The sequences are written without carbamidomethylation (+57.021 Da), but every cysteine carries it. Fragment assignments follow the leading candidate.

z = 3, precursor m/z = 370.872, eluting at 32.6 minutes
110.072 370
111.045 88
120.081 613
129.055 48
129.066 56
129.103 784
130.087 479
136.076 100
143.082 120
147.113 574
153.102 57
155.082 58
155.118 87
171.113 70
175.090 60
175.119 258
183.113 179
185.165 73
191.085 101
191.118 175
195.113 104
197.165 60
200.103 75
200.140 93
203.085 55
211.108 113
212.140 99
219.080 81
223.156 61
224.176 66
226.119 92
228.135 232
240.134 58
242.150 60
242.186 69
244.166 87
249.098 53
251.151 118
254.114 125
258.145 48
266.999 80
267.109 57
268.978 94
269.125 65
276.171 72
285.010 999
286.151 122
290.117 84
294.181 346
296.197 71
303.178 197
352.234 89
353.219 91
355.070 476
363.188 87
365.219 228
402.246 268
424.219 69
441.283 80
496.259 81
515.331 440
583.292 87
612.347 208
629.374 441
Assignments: 129.103 -> y1-H2O, 120.081 -> imm F, 147.113 -> y1, 130.087 -> y1-NH3, 294.181 -> y2, 365.219 -> y3, 183.113 -> y3^2, 212.140 -> b4-H2O^2, 353.219 -> b3-NH3, 352.234 -> b3-H2O, 583.292 -> y5, 290.117 -> int SMA, 496.259 -> y4, 441.283 -> b4, 276.171 -> y2-H2O, 242.186 -> b2, 224.176 -> b2-H2O
Match: KIQASSMAFK (0.99)
Elemental formula: C49H83N13O14S
Monoisotopic mass: 1109.5903 Da
Bonds covered: 7 of 9
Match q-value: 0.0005
Protein: Transgelin-2 (Tagln2, Q9WVA4)
Protein positions: 79-88
Precursor neutral mass: 1109.594 Da

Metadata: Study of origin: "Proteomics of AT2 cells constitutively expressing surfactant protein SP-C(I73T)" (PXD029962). The analysed material came from Mus musculus. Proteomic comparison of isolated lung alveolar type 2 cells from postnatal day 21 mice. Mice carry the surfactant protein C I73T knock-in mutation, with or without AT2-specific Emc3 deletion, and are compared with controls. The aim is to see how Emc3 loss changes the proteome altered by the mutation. Recorded for this sample: strain: C57BL/6J; material: isolated lung alveolar type 2 cells; genotype: Sftpc I73T knock-in (I73T/CreERT). The proteins had been digested by trypsin. Instrument: Q Exactive HF, HCD.